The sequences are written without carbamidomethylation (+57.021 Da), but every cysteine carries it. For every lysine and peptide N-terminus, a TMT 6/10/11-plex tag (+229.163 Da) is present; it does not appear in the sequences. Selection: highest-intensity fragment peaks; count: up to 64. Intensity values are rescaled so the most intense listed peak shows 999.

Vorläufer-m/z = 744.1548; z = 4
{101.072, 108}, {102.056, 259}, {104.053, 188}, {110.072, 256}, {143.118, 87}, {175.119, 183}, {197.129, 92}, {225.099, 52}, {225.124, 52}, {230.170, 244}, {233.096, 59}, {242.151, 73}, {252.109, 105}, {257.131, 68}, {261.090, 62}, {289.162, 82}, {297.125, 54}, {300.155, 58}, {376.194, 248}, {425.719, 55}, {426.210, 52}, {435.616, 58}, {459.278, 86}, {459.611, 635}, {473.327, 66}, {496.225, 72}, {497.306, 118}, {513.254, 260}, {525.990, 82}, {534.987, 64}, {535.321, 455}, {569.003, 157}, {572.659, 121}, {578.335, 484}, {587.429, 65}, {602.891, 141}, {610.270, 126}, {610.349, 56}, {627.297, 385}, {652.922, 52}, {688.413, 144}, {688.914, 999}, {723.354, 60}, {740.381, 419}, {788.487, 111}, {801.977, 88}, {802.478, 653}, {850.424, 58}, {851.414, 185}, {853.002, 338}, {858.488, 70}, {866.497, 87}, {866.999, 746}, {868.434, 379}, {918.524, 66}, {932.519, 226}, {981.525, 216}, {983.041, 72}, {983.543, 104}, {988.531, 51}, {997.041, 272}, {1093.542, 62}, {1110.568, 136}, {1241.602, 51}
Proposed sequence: KKMEGDLNEMEIQLNHSNR [confident]
PTMs: only the fixed ones
Elemental formula: C117[13C]12H216N33[15N]3O39S2
Mass error: +4.0 ppm
Intensity explained: 82%
Bond coverage: 15 of 18
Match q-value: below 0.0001
Measured neutral mass: 2972.590 Da
Order not fixed by the main ion series: K2-E4, G5-D6
Assignments: [(101.072, "imm Q"), (102.056, "imm E"), (104.053, "imm M"), (110.072, "imm H"), (175.119, "y1"), (225.099, "int HS"), (230.170, "intact tag"), (233.096, "int ME-CO"), (242.151, "int IQ"), (252.109, "int NH"), (257.131, "y4++"), (261.090, "int ME"), (289.162, "y2"), (376.194, "y3"), (425.719, "y7-H2O++"), (426.210, "y7-NH3++"), (459.611, "b6+++"), (496.225, "y4-NH3"), (497.306, "b7+++"), (513.254, "y4"), (535.321, "b8+++"), (578.335, "b9+++"), (587.429, "b1"), (602.891, "b4++"), (610.270, "y5-NH3"), (627.297, "y5"), (688.914, "b6++"), (723.354, "y6-NH3"), (740.381, "y6"), (802.478, "b8++"), (850.424, "y7-H2O"), (851.414, "y7-NH3"), (858.488, "b9-NH3++"), (866.999, "b9++"), (868.434, "y7"), (932.519, "b10++"), (981.525, "y8"), (988.531, "b11-NH3++"), (997.041, "b11++"), (1093.542, "y9-NH3"), (1110.568, "y9"), (1241.602, "y10")]

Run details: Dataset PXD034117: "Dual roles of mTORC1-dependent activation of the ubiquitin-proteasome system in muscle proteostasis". The sample derives from Mus musculus. Sample conditions: material: skeletal muscle. Peptides were produced with trypsin as the protease. Instrument: Q Exactive HF.